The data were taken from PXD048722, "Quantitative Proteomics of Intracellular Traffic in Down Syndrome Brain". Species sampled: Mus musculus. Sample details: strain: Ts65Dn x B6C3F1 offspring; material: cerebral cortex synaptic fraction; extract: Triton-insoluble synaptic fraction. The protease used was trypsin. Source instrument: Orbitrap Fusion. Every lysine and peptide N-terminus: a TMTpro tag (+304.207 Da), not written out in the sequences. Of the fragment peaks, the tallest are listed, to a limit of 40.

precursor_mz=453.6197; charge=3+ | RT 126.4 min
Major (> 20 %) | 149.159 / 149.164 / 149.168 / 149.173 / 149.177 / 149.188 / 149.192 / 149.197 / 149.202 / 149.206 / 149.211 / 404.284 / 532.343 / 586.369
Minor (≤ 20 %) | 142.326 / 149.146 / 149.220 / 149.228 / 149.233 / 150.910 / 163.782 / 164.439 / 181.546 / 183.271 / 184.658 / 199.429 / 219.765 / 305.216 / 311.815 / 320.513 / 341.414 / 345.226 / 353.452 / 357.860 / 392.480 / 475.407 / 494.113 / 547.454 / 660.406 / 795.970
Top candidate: VQQIQLLGR (90%)
Mods: only the fixed ones | Mass error: +0.5 ppm | Share of listed intensity explained: 16% | From protein: Golgi-associated PDZ and coiled-coil motif-containing protein (Gopc, Q8BH60) | Species: Mus musculus | Measured neutral mass: 1357.837 Da
Assigned peaks:
| m/z | ion |
|---|---|
| 305.22 | tag ion |
| 345.23 | y3 |
| 404.28 | b1 |
| 532.34 | b2 |
| 586.37 | y5 |
| 660.41 | b3 |